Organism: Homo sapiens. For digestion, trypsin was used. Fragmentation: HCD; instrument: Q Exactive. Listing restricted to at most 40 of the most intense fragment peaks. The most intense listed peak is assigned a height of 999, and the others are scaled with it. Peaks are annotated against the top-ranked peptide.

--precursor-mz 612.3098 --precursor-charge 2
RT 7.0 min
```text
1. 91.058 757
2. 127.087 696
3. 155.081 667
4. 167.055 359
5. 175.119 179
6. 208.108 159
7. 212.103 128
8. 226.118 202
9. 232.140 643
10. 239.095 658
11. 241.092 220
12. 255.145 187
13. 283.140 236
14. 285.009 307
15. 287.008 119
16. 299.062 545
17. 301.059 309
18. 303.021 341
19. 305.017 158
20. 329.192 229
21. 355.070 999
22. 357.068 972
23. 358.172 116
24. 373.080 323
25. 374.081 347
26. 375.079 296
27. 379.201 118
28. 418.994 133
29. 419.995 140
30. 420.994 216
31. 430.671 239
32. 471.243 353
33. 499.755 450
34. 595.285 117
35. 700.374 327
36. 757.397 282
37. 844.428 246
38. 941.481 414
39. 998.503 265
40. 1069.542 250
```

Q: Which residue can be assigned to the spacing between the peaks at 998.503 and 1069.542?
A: The gap comes to 71.039. The residue that fits is alanine (A), residue mass 71.037.

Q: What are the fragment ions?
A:
- 175.119: y1 +R
- 232.140: y2 +G
- 700.374: y7
- 757.397: y8 +G
- 379.201: y8(2+)
- 844.428: y9 +S
- 941.481: y10 +P
- 471.243: y10(2+)
- 998.503: y11 +G
- 499.755: y11(2+)
- 1069.542: y12 +A
- 155.081: b2 +GP
- 226.118: b3 +A
- 283.140: b4 +G
- 208.108: b3-18
- 127.087: a2
- 255.145: a4
- 358.172: int. GKDG

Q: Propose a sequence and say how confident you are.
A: GPAGPSGPAGKDGR
Confidence: very strong, 99%

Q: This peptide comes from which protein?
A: Collagen alpha-2(I) chain (COL1A2, P08123), residues 1054 to 1067.

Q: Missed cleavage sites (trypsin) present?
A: 1: after K11.

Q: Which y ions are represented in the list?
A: y1, y2, y7, y8, y9, y10, y11 and y12.

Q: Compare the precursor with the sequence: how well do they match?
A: With a calculated m/z of 612.3100, the error comes to -0.3 ppm.